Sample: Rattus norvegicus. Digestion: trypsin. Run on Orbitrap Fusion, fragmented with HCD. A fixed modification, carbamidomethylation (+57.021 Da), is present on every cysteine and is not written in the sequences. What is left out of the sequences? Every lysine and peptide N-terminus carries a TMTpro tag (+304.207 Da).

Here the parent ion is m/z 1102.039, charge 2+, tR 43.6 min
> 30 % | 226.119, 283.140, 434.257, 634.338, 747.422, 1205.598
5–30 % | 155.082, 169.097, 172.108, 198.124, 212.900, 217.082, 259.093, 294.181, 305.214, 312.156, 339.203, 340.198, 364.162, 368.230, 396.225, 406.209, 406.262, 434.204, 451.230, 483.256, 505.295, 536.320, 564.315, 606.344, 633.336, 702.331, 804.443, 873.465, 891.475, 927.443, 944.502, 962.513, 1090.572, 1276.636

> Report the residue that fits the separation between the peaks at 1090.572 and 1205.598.
Subtraction gives 115.026, which matches the residue mass of aspartate (D) (115.027).

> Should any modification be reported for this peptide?
The answer is no.

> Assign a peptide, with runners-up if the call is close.
EAELGSAQDAPAGPQLSEE (0.99)

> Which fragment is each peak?
m/z 155.082: GP internal
m/z 169.097: AP internal
m/z 198.124: PQ-CO internal
m/z 217.082: SE internal
m/z 226.119: PQ internal
m/z 259.093: y2-H2O
m/z 283.140: GPQ internal
m/z 305.214: cleaved tag
m/z 339.203: PQL internal
m/z 396.225: GPQL internal
m/z 406.262: a1
m/z 434.257: b1
m/z 451.230: PAGPQ internal
m/z 505.295: b2
m/z 564.315: PAGPQL internal
m/z 606.344: a3
m/z 634.338: b3
m/z 702.331: y6
m/z 747.422: b4
m/z 804.443: b5
m/z 873.465: b6-H2O
m/z 891.475: b6
m/z 927.443: y9
m/z 944.502: b7-H2O
m/z 962.513: b7
m/z 1090.572: b8
m/z 1205.598: b9
m/z 1276.636: b10

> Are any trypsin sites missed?
Count: 0.

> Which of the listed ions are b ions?
b1, b2, b3, b4, b5, b6, b7, b8, b9 and b10.